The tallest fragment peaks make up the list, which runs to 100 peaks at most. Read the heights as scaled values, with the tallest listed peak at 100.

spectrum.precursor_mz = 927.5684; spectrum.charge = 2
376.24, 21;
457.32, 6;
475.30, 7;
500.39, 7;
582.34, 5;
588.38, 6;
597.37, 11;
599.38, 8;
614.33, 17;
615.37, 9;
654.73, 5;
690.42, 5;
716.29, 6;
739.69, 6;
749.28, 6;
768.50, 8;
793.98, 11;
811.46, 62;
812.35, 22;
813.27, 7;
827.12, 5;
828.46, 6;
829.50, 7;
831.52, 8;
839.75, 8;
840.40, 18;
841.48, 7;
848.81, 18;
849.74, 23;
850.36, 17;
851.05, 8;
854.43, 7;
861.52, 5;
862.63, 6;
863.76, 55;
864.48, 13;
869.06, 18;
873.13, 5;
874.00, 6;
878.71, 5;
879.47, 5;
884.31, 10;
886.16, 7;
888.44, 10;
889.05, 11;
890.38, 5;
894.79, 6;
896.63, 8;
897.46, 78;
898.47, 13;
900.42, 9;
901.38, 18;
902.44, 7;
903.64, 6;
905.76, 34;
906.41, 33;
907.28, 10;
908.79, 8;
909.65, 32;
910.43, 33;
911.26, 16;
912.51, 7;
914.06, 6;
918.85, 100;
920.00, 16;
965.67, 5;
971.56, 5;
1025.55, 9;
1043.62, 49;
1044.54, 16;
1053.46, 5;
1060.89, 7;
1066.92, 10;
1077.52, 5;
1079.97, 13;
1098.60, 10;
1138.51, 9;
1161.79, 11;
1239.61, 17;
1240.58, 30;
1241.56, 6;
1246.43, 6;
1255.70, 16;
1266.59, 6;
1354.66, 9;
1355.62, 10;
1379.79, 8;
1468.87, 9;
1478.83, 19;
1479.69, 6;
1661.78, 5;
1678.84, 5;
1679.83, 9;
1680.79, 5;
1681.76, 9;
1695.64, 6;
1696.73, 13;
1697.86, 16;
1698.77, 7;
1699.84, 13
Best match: [TMT6plex]-RNVPDDVLQLVK[TMT6plex] [very strong]
PTMs: a TMT 6/10/11-plex tag on the N-terminus and a TMT 6/10/11-plex tag on K12 | Formula: C77[13C]8H146N20[15N]2O23 | Explained intensity: 30% | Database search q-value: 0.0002 | Species: Mus musculus
Ions assigned:
m/z 376.24: y(1)
m/z 457.32: y(2)-H2O
m/z 475.30: y(2)
m/z 500.39: b(2)
m/z 582.34: b(3)-NH3
m/z 588.38: y(3)
m/z 599.38: b(3)
m/z 716.29: y(4)
m/z 811.46: b(5)
m/z 812.35: b(5) isotope
m/z 829.50: y(5)
m/z 918.85: prec-H2O 2+
m/z 1025.55: b(7)
m/z 1043.62: y(7)
m/z 1044.54: y(7) isotope
m/z 1138.51: b(8)
m/z 1255.70: y(9)
m/z 1266.59: b(9)
m/z 1354.66: y(10)
m/z 1379.79: b(10)
m/z 1468.87: y(11)
m/z 1478.83: b(11)
m/z 1479.69: b(11) isotope

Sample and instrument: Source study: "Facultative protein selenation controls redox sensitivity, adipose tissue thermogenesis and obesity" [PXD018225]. Sample source (organism): Mus musculus. Proteins were subjected to digestion with trypsin. Spectra were recorded on LTQ Orbitrap Velos using CID fragmentation. Fragment masses are of low resolution, good to about 0.5 m/z.